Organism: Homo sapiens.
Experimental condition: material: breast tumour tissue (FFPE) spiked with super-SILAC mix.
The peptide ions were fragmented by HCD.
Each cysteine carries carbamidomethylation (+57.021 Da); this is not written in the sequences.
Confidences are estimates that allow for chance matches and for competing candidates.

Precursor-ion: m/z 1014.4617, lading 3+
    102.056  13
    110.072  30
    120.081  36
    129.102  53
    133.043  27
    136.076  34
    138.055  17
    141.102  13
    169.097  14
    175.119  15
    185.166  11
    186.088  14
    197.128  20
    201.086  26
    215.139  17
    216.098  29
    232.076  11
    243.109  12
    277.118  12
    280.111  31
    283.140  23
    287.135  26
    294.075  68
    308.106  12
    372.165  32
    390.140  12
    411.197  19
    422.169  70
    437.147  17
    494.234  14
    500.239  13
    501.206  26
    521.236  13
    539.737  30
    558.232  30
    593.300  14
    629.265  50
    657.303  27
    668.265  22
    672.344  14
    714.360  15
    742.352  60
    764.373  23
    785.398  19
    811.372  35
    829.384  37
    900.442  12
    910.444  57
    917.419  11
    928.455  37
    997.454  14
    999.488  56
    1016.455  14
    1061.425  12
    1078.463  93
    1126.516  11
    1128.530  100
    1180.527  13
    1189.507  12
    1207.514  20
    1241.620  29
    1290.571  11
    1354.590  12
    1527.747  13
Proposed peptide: AYHEQLSVAEITNACFEPANQM[Oxidation]VKCD [very high]
Mods: oxidation on M22 | Precursor error: +8.8 ppm | Share of listed intensity explained: 87% | Backbone bonds with an ion: 17 of 25 | Measured neutral mass: 3040.363 Da | Residues whose order the peaks leave open: A1-H3, T12-A14, P18-Q21, C25-D26
Identified fragments: 1128.530 b10+; 1078.463 y9+; 422.169 y3+; 294.075 y2+; 742.352 b6+; 910.444 b8-H2O+; 999.488 b9+; 629.265 b5+; 829.384 b7+; 928.455 b8+; 120.081 Imm-F; 811.372 b7-H2O+; 136.076 Imm-Y; 372.165 b3+; 280.111 int(CF-CO); 539.737 y9++; 558.232 int(YHEQ); 110.072 Imm-H; 1241.620 b11+; 216.098 int(TN); 657.303 int(PANQM[Oxidation]V); 133.043 Imm-C(cam); 287.135 int(TNA); 201.086 int(AE); 501.206 b4+; 764.373 b14++; 283.140 int(PAN); 668.265 y5+; 197.128 int(IT-H2O); 1207.514 y10+; 411.197 int(PANQ); 437.147 int(CFE); 215.139 int(IT); 714.360 a6+; 169.097 int(PA); 186.088 int(NA); 102.056 Imm-E; 521.236 y4+; 1527.747 b14+; 500.239 b9++; 141.102 int(PA-CO); 1189.507 y10-H2O+; 277.118 int(FE); 1354.590 y11+; 308.106 int(CF); 243.109 int(NQ); 1061.425 y9-NH3+; 390.140 int(NQM[Oxidation]); 1290.571 y11-CH4SO+; 917.419 y8-CH4SO+; 232.076 int(AC)